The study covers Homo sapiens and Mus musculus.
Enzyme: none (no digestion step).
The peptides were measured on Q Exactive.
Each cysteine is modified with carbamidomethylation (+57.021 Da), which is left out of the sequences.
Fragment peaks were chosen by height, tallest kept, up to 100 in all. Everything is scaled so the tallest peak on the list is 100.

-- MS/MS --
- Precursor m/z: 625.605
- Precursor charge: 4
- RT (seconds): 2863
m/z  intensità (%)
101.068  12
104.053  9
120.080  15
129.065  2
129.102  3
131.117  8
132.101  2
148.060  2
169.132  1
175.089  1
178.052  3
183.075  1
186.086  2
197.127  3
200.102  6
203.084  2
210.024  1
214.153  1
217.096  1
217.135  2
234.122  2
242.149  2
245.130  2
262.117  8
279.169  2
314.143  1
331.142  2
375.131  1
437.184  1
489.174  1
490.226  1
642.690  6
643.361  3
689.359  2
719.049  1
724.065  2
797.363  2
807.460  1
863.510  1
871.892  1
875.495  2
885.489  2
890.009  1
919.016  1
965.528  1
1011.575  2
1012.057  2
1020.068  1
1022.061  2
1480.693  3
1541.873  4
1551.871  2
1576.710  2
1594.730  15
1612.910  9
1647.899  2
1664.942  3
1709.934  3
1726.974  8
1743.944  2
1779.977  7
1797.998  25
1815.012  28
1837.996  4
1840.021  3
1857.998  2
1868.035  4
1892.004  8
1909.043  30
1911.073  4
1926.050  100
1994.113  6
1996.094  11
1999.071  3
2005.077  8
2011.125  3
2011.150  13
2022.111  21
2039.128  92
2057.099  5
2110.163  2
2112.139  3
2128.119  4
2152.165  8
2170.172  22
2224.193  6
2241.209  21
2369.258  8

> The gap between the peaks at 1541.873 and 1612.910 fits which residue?
Difference 71.037, in line with alanine (A) (residue mass 71.037).

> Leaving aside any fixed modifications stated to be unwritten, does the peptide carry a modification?
Yep: amidation on the C-terminus.

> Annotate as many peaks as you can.
y1 +I-(-0.98)	131.117
b2 +FN	262.117
b4 +ID	490.226
b6 +KA	689.359
b14	1541.873
b15 +A	1612.910
b16 +N	1726.974
b17 +A	1797.998
b18 +Q	1926.050
b18^3	642.690
b19 +L	2039.128
b19^2	1020.068
b20 +M	2170.172
b20^3	724.065
b21 +A	2241.209
b22 +Q	2369.258
y2-NH3	242.149
y15-NH3	1551.871
b16-NH3	1709.934
b17-H2O	1779.977
b18-NH3	1909.043
b19-NH3	2022.111
b20-H2O	2152.165
b21-NH3	2224.193
a2	234.122
a19	2011.150
internal MA-CO	175.089
internal AN	186.086
internal AQ	200.102
internal MA	203.084
internal LM-CO	217.135
internal LM	245.130
internal NAQ	314.143
internal MAQ	331.142
imm M	104.053
imm F	120.080

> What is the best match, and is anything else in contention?
FNIDKAKNLRAKAAANAQLMAQI-(-0.98) (confidence 99%)

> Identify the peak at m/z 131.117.
For m/z 131.117, the assignment is y1: the last residue (I), charge 1+.

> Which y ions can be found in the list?
y1.

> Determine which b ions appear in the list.
b2, b4, b6, b14, b15, b16, b17, b18, b19, b20, b21 and b22.

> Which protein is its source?
Urocortin-3 (Ucn3, Q924A4, Mus musculus), residues 138 to 160.